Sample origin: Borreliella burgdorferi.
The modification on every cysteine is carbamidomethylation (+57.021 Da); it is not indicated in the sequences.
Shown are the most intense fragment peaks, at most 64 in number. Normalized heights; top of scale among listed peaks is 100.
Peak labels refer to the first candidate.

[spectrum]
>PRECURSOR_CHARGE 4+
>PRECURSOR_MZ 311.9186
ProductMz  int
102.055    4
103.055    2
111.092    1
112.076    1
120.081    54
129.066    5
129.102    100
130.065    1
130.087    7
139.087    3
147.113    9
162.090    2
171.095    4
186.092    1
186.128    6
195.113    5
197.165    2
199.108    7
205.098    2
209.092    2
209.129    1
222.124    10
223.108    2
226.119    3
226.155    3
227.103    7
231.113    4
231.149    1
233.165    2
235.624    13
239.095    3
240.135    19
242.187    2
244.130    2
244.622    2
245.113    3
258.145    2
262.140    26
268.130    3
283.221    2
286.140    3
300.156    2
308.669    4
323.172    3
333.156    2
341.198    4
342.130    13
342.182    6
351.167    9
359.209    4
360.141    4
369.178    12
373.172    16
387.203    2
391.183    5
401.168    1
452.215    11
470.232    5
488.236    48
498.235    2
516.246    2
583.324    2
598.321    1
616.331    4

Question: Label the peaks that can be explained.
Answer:
y1	147.113
y2	262.140
y3	391.183
y4	488.236
y4++	244.622
y5	616.331
y5++	308.669
b2	240.135
b3	369.178
b4	516.246
y1-H2O	129.102
y1-NH3	130.087
y2-H2O	244.130
y2-NH3	245.113
y3-H2O	373.172
y4-H2O	470.232
y5-H2O	598.321
y5-NH3++	300.156
b2-H2O	222.124
b2-NH3	223.108
b3-H2O	351.167
b4-H2O	498.235
PE-CO internal	199.108
PE-H2O internal	209.092
KP internal	226.155
PE internal	227.103
LK internal	242.187
KE internal	258.145
PED internal	342.130
imm(E)	102.055
imm(F)	120.081

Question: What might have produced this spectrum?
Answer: [-18.0106]-EKEFLKPEDK [high, 99%]

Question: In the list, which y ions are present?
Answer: y1, y2, y3, y4 and y5.

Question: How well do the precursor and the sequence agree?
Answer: Using the theoretical m/z of 311.9185, one obtains an error of +0.4 ppm.

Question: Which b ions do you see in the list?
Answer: b2, b3 and b4.

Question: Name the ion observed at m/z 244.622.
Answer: The m/z 244.622 peak is y4++, meaning the last 4 residues (PEDK), charge 2+.